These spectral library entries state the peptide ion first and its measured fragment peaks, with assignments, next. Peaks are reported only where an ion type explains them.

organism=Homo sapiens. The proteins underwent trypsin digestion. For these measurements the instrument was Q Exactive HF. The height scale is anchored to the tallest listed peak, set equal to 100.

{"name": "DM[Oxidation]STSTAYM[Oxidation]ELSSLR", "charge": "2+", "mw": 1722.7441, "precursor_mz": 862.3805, "moz": [136.076,175.119,199.072,235.075,286.104,375.236,433.141,462.266,575.348,704.390,851.431,950.492,1014.483,1085.525,1186.580,1209.600,1273.603], "ab": [97.3,100.0,27.6,33.8,39.2,41.0,47.8,72.0,44.3,47.4,63.2,47.2,66.4,52.3,40.1,48.2,73.6], "annotation": ["Y immonium","y1","b2-CH4SO","a2","b3-CH4SO","y3","b4-H2O","y4","y5","y6","y7","y8-CH4SO","y8","y9","y10","y11-CH4SO","y11"]}
Estimated confidence: 99%